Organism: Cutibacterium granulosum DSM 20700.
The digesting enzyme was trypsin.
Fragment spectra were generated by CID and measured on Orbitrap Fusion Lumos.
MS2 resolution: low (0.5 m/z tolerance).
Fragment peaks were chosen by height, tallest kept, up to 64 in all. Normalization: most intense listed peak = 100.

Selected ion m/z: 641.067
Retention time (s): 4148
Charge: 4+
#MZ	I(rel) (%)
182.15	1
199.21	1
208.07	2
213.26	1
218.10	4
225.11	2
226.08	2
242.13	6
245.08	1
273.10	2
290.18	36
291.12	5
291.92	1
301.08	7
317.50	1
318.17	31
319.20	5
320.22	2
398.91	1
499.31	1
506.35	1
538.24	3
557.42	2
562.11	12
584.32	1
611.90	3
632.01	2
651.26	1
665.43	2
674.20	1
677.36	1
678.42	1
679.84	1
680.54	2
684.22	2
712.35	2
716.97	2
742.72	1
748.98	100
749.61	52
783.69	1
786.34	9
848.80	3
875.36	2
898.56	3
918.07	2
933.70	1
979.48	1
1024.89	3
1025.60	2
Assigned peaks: 538.24 is y4, 786.34 is y14^2, 557.42 is y15^3, 611.90 is y16^3, 1024.89 is y18^2, 748.98 is y20^3, 318.17 is b2, 712.35 is b6-17, 290.18 is a2
Likeliest peptide: WMPVSQYVGGVEHATMHLLYSR - 90%
PTMs: none
Formula: C116H173N31O31S2
Matched intensity: 57%
Bond coverage: 6 of 21
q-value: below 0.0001
Protein match: Leucine--tRNA ligase (leuS, U1EW46)
Position in protein: 538-559
Precursor neutral mass: 2560.239 Da
Stretches of unproven order: W1-M2, P3-V4, S5-Q6, G9-L18, L19-R22